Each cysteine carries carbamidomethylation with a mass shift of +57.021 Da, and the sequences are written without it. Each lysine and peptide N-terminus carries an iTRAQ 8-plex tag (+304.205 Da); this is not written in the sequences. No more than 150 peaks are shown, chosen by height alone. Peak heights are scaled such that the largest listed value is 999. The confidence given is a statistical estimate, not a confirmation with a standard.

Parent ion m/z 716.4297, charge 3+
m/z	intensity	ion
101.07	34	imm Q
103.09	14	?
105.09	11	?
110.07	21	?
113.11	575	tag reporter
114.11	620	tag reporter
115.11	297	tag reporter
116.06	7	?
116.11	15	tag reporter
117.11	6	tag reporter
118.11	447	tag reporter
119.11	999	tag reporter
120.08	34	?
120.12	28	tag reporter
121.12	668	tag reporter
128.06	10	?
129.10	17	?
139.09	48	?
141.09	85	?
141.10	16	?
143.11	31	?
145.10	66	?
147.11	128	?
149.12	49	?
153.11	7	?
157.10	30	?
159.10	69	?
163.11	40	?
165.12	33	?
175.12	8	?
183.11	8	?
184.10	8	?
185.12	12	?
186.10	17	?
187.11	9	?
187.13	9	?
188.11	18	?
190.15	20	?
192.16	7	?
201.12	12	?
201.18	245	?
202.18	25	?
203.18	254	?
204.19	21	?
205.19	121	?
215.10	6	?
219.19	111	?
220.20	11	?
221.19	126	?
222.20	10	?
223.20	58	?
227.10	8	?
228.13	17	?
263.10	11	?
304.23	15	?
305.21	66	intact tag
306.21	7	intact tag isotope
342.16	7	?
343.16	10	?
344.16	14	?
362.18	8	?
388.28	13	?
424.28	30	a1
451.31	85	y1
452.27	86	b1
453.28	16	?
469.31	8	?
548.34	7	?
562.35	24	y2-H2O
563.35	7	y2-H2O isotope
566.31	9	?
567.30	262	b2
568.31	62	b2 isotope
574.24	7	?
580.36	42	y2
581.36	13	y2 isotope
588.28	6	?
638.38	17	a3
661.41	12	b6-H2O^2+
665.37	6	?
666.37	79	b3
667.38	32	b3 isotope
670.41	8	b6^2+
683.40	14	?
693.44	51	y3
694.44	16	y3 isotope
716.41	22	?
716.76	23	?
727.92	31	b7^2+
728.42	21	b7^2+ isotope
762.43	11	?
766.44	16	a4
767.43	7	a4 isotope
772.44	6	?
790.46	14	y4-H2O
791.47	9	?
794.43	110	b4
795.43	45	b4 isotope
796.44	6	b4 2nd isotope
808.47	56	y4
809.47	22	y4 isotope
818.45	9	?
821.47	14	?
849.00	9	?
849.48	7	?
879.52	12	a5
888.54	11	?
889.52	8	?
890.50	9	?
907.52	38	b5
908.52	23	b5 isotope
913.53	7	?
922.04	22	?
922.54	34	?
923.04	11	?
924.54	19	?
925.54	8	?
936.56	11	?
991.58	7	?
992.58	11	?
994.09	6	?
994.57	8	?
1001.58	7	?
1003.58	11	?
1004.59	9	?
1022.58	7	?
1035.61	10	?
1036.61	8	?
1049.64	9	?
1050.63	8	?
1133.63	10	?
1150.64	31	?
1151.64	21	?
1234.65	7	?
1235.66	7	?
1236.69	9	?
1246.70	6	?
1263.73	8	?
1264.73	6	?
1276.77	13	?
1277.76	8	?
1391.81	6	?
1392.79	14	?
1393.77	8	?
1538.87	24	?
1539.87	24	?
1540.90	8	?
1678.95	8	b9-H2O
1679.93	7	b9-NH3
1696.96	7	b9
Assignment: FDVQLKDLEK, 99%
Formula: C77[13C]21H163N22[15N]3O27 | Calculated mass: 2146.2766 Da | Precursor mass error: -4.3 ppm | Bond coverage: 9 of 9 | Residues whose order the peaks leave open: none

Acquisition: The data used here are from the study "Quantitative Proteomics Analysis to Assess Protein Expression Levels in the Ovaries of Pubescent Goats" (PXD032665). Species of origin: Capra hircus. Sample conditions: strain: Anhui white goat; material: ovary; itraq mix: prepubertal and pubertal ovaries. Peptides were produced with trypsin as the protease. The measurements were made on Q Exactive HF.